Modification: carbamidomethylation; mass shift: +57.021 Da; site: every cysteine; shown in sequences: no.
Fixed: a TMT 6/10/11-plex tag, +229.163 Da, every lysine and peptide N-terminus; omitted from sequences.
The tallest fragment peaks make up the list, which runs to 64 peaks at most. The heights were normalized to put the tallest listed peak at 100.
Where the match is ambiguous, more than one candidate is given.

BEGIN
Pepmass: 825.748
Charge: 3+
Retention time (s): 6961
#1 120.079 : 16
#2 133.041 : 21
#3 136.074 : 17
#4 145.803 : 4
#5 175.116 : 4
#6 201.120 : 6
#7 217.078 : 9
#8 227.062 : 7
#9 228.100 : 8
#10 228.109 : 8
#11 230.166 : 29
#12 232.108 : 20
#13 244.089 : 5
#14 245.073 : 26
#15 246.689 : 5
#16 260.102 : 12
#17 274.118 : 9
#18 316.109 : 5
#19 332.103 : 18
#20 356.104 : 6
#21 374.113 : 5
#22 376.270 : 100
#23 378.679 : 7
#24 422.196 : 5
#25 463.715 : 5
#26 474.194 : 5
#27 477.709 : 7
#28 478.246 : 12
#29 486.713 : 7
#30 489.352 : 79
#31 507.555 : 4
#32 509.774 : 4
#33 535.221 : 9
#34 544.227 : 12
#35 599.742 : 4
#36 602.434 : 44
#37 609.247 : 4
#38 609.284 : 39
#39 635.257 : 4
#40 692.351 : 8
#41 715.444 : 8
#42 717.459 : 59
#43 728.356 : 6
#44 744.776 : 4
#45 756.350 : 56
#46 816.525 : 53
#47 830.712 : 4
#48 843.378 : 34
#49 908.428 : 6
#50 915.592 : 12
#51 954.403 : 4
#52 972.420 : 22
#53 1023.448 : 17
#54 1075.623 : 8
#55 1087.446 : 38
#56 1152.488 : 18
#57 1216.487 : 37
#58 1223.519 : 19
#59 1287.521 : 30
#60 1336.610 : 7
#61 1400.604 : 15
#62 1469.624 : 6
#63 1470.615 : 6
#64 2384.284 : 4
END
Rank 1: TM(ox)MFSEDEALCVVDLLK (95%)
Mods: oxidation on M2 | Explained intensity: 85% | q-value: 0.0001 | Protein: Kinectin (Ktn1, Q61595) | Residues: 296-312 | Taxon: Mus musculus | Neutral mass: 2474.222 Da | Residues the ladder does not order: T1-M2
Peak labels: imm F 120.079, imm C(cam) 133.041, internal SE 217.078, internal ED-18 227.062, whole tag 230.166, internal CV-28 232.108, internal ED 245.073, internal CV 260.102, internal LC 274.118, internal DEA 316.109, internal SED 332.103, internal EDE-18 356.104, internal EDE 374.113, y1 376.270, internal EALC 474.194, b2 478.246, y2 489.352, y3 602.434, b3 609.284, b4-64 692.351, y4 717.459, a4 728.356, b4 756.350, y5 816.525, b5 843.378, b6-64 908.428, y6 915.592, b6-18 954.403, b6 972.420, b7-64 1023.448, y7 1075.623, b7 1087.446, b8-64 1152.488, b8 1216.487, b9-64 1223.519, b9 1287.521, b10-64 1336.610, b10 1400.604

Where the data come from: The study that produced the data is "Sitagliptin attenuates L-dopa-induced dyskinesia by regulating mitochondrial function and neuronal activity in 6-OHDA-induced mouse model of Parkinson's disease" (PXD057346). Sample organism: Mus musculus. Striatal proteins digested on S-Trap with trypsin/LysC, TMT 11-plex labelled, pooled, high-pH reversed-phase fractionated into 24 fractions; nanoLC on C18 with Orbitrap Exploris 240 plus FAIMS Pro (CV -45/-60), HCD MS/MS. Sample conditions: run type: fraction series; material: striatum; mixed conditions: vehicle + L-dopa and sitagliptin + L-dopa; fraction: fraction 01. enzyme=trypsin. The measurements used Orbitrap Exploris 240 as the mass spectrometer and HCD for fragmentation.